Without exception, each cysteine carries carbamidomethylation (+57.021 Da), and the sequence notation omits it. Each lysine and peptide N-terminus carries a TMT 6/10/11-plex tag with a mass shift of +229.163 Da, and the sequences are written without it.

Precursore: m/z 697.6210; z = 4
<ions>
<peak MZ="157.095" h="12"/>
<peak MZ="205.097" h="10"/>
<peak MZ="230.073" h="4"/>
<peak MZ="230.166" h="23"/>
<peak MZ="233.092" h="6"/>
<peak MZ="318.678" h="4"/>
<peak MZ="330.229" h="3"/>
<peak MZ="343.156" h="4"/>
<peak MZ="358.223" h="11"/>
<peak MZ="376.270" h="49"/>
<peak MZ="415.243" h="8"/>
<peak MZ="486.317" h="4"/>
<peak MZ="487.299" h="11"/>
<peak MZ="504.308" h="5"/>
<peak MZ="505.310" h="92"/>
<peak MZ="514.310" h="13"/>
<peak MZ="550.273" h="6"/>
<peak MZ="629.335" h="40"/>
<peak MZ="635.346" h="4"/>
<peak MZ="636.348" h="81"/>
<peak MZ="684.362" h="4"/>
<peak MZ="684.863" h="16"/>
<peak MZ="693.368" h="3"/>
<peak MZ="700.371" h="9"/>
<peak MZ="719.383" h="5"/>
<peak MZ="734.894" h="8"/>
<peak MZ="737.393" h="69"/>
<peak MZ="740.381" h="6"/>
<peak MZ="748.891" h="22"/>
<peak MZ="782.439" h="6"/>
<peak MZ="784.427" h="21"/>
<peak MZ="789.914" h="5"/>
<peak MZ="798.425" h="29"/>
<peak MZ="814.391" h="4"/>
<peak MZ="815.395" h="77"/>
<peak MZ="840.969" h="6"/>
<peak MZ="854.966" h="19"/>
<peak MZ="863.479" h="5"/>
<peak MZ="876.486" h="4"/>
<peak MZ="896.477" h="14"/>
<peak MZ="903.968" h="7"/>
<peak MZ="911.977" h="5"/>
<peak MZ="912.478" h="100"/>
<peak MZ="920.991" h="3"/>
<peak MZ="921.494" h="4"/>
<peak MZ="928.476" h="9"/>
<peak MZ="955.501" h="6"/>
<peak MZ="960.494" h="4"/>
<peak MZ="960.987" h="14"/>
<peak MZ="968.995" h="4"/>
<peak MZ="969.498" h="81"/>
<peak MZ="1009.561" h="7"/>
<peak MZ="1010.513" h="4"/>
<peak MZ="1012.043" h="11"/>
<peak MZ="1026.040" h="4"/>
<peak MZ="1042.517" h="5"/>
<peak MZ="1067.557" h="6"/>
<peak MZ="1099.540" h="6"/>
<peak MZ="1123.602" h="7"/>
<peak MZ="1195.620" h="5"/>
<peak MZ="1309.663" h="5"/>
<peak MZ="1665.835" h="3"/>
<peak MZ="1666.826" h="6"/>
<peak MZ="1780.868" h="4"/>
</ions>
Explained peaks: 912.478 is b15++, 505.310 is y2, 636.348 is y3, 969.498 is b16++, 815.395 is b6, 737.393 is y4, 376.270 is y1, 629.335 is b4, 798.425 is b13++, 230.166 is intact tag, 748.891 is b12++, 854.966 is b14++, 684.863 is b11++, 960.987 is b16-NH3++, 514.310 is b3, 157.095 is internal GV, 487.299 is y2-H2O, 358.223 is b1, 205.097 is internal TM-CO, 700.371 is b5, 928.476 is b7, 415.243 is b2, 903.968 is b15-NH3++, 1067.557 is b18-H2O++, 740.381 is b12-NH3++, 233.092 is internal TM, 1099.540 is b9, 789.914 is b13-NH3++, 719.383 is y4-H2O, 1042.517 is b8, 921.494 is y14-H2O++, 343.156 is internal DIN, 960.494 is b16-H2O++, 1026.040 is b17++, 230.073 is internal DN, 318.678 is y3++, 486.317 is a3, 693.368 is p-NH3++++, 330.229 is a1
Peptide call: QGVDADINGLRQVLDNLTMEK
Certainty: 0.99
Next best: none
Modifications: only the fixed ones; Elemental formula: C113[13C]8H205N31[15N]2O39S; Monoisotopic mass: 2786.5002 Da; Mass error: -16.2 ppm; Residues whose order the peaks leave open: L10-R11

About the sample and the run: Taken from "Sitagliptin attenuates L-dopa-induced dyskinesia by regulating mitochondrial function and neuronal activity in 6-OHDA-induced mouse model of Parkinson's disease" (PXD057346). Taxonomy: Mus musculus. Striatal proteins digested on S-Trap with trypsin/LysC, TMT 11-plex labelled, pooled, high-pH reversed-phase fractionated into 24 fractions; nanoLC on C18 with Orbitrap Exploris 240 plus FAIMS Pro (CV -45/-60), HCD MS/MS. Conditions of this sample: run type: fraction series; material: striatum; mixed conditions: vehicle + L-dopa and sitagliptin + L-dopa; fraction: fraction 11. Proteins were digested with trypsin. Spectra were recorded on Orbitrap Exploris 240 using HCD fragmentation.